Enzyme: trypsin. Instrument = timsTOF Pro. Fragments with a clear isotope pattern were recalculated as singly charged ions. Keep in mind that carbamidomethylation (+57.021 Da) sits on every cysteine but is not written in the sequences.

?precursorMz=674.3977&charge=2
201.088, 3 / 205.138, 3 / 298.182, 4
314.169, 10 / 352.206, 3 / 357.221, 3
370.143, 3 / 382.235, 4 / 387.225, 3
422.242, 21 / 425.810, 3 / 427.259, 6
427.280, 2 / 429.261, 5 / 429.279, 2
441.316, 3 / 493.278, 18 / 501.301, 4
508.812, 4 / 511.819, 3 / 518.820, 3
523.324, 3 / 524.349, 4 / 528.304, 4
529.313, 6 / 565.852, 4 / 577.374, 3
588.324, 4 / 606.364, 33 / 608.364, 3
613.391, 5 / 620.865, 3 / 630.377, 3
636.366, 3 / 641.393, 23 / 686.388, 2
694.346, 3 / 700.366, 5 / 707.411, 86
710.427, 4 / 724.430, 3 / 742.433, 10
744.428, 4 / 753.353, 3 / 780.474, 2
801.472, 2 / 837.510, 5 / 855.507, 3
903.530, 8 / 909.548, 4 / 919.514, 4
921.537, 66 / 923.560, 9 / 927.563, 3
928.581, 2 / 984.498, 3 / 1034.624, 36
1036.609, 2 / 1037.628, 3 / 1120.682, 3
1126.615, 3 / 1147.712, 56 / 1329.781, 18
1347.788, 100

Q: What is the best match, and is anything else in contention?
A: AELLK[hydroxyisobutyryl]TLAAFGK
Estimated confidence: 90%

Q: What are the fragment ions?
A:
ion	m/z
b2	201.088
b3	314.169
y4	422.242
b4	427.259
y5	493.278
y9-H2O²⁺	508.812
y10-NH3²⁺	565.852
y6	606.364
a5	613.391
y11-NH3²⁺	630.377
b5	641.393
y7	707.411
b6-H2O	724.430
b6	742.433
b7-H2O	837.510
b7	855.507
y8-H2O	903.530
y8	921.537
y9	1034.624
y10	1147.712
prec	1347.788

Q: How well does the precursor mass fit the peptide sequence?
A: Calculated m/z: 674.3978; error: -0.1 ppm.

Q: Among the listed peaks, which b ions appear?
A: b2, b3, b4, b5, b6 and b7.

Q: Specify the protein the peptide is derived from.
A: MKIAA0225 protein (Nup205, Q6ZQG1), residues 703 to 714.